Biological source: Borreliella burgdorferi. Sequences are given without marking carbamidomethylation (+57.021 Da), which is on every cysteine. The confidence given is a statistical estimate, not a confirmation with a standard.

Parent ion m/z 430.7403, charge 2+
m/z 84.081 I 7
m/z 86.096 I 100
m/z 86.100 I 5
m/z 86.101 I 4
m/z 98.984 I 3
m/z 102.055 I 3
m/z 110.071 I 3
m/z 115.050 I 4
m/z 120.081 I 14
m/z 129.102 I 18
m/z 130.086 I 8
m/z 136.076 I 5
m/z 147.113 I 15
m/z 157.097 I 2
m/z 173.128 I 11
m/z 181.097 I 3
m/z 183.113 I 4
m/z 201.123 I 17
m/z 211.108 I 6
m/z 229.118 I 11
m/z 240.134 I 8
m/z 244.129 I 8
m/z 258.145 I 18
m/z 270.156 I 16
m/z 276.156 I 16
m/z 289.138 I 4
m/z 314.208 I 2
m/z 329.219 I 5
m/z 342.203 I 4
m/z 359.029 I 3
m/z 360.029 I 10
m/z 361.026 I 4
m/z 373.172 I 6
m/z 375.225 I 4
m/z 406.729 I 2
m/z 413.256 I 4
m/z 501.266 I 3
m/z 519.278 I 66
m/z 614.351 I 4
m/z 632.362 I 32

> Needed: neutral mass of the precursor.
A neutral mass of 859.466 Da follows from (m/z − 1.00728) × 2.

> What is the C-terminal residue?
That is lysine (K).

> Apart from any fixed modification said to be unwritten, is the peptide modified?
Yes. What should be reported: deamidation on N1 and deamidation on N5.

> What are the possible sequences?
1) N[+0.9840]LIKN[+0.9840]EK [very strong, 99%]

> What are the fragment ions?
84.08 (imm K-NH3); 86.10 (imm L/I); 102.06 (imm E); 129.10 (y(1)-H2O); 130.09 (y(1)-NH3); 147.11 (y(1)); 201.12 (a(2)); 211.11 (b(2)-H2O); 229.12 (b(2)); 244.13 (int KN[+0.9840]); 258.15 (y(2)-H2O); 276.16 (y(2)); 314.21 (a(3)); 342.20 (b(3)); 373.17 (y(3)-H2O); 501.27 (y(4)-H2O); 519.28 (y(4)); 614.35 (y(5)-H2O); 632.36 (y(5))